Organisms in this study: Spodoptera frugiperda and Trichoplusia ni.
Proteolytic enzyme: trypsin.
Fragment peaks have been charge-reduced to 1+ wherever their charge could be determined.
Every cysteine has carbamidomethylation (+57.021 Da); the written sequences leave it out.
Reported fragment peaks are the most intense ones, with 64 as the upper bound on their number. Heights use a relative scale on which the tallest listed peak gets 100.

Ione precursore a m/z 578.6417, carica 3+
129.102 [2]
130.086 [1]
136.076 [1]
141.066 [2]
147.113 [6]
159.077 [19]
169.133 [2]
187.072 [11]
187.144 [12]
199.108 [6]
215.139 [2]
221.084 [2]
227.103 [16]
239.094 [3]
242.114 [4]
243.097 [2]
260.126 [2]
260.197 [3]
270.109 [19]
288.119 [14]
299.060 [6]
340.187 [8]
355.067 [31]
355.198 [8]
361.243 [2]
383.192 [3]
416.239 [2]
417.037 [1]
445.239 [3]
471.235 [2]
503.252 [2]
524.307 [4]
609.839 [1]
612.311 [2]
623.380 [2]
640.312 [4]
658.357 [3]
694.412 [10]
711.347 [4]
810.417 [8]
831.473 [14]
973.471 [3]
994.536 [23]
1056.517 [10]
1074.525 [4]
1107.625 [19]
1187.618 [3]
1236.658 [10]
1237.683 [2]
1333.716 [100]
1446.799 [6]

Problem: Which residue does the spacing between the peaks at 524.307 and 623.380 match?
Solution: The two peaks differ by 99.073; this matches valine (V), residue mass 99.068.

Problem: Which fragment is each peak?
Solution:
| m/z | ion |
|---|---|
| 129.102 | y1-H2O |
| 130.086 | y1-NH3 |
| 136.076 | imm Y |
| 147.113 | y1 |
| 159.077 | a2 |
| 187.072 | b2 |
| 187.144 | internal-TI-CO |
| 199.108 | internal-PE-CO |
| 215.139 | internal-TI |
| 227.103 | internal-PE |
| 260.126 | a3 |
| 260.197 | y2 |
| 270.109 | b3-H2O |
| 288.119 | b3 |
| 340.187 | internal-IPE |
| 361.243 | y3 |
| 383.192 | b4-H2O |
| 416.239 | y7^2 |
| 471.235 | internal-YHAV |
| 503.252 | internal-PEIY |
| 524.307 | y4 |
| 623.380 | y5 |
| 640.312 | internal-PEIYH |
| 658.357 | y11-H2O^2 |
| 694.412 | y6 |
| 711.347 | internal-PEIYHA |
| 831.473 | y7 |
| 994.536 | y8 |
| 1107.625 | y9 |
| 1236.658 | y10 |
| 1333.716 | y11 |
| 1446.799 | y12 |

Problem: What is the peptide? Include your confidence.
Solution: DATIPEIYHAVYTLK
How sure: 0.99

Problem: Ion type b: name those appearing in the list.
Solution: b2 and b3.

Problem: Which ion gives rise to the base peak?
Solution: The identity of the m/z 1333.716 peak is y11: the last 11 residues (PEIYHAVYTLK), charge 1+.